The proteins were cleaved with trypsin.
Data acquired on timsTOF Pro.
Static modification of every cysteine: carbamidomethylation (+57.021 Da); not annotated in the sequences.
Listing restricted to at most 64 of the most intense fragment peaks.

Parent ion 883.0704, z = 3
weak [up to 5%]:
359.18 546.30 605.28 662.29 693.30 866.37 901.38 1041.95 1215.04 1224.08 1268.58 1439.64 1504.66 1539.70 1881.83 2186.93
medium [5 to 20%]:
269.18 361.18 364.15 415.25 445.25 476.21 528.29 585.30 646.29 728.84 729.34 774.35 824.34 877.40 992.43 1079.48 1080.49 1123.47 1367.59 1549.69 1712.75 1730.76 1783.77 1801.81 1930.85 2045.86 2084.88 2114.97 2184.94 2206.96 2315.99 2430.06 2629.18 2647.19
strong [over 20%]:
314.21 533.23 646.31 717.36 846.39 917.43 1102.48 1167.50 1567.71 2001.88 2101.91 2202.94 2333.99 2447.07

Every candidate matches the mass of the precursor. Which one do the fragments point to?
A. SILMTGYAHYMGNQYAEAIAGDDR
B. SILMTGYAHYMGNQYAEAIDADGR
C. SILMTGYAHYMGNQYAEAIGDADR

C (SILMTGYAHYMGNQYAEAIGDADR). Totals of matched b and y ions: 24 for A, 24 for B and 26 for C.

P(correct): 99%
Identified fragments: 314.21 [b3]; 359.18 [y7^2]; 361.18 [y3]; 364.15 [internal YAE]; 445.25 [b4]; 476.21 [y4]; 528.29 [b5-H2O]; 533.23 [y5]; 546.30 [b5]; 585.30 [b6-H2O]; 646.31 [y6]; 717.36 [y7]; 846.39 [y8]; 877.40 [p-NH3^3]; 917.43 [y9]; 992.43 [b18-H2O^2]; 1080.49 [y10]; 1167.50 [y21^2]; 1215.04 [y22-H2O^2]; 1268.58 [b11]; 1439.64 [b13]; 1539.70 [a14]; 1549.69 [b14-H2O]; 1567.71 [b14]; 1712.75 [b15-H2O]; 1730.76 [b15]; 1801.81 [b16]; 1881.83 [y17]; 1930.85 [b17]; 2001.88 [b18]; 2084.88 [y19-NH3]; 2101.91 [y19]; 2114.97 [b19]; 2184.94 [y20-H2O]; 2202.94 [y20]; 2315.99 [y21-H2O]; 2333.99 [y21]; 2430.06 [y22-NH3]; 2447.07 [y22]; 2647.19 [p]